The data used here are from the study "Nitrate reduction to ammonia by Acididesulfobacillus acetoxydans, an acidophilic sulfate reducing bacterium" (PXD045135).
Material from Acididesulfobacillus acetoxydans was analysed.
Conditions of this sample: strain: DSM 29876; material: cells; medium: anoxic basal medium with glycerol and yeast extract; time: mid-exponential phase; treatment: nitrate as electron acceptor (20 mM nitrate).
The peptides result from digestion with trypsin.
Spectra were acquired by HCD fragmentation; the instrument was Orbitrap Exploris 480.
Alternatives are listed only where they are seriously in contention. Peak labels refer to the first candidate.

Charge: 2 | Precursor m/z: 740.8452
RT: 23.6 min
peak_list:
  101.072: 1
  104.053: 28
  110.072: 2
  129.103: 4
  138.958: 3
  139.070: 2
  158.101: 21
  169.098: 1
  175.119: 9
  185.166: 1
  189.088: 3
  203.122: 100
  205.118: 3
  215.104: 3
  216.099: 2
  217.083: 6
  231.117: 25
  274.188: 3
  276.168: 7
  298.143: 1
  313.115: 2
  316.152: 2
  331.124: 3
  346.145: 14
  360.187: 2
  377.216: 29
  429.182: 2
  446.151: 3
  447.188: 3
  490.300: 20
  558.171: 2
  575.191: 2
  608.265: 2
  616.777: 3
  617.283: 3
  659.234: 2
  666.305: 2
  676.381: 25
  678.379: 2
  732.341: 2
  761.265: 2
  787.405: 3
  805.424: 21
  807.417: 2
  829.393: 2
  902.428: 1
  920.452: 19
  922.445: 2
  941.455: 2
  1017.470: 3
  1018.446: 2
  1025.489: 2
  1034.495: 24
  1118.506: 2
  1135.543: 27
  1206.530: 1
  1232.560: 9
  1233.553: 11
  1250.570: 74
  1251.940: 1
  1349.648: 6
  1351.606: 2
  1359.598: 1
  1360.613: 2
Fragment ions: y1 +R 175.119; y2 +T 276.168; y3 +T 377.216; y4 +I 490.300; y5 +W 676.381; y6 +E 805.424; y7 +D 920.452; y8 +N 1034.495; y9 +T 1135.543; y10 +D 1250.570; y11 +V 1349.648; b2 +MV 231.117; b3 +D 346.145; y3-17 360.187; y8-17 1017.470; y9-17 1118.506; y10-18 1232.560; y10-17 1233.553; y10-18^2 616.777; b4-18 429.182; b6-17 659.234; a2 203.122; DT-28 internal 189.088; VD internal 215.104; TN internal 216.099; DT internal 217.083; VDT-18 internal 298.143; DTN-18 internal 313.115; VDT internal 316.152; DTN internal 331.124; DTND internal 446.151; immonium M 104.053; y10-18^2 isotope 617.283
Peptide call: MVDTNDEWITTR
Posterior probability: 0.99
Modifications: none
Elemental formula: C62H97N17O23S
Calculated mass: 1479.6664 Da
Precursor mass error: +6.4 ppm
Share of listed intensity explained: 86%
Backbone bonds with an ion: 11 of 11
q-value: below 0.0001
Protein: Beta-ketoacyl-[acyl-carrier-protein] synthase III (fabH, A0A8S0X6P8)
Species: Acididesulfobacillus acetoxydans
Measured neutral mass: 1479.676 Da
Residues the ladder does not order: none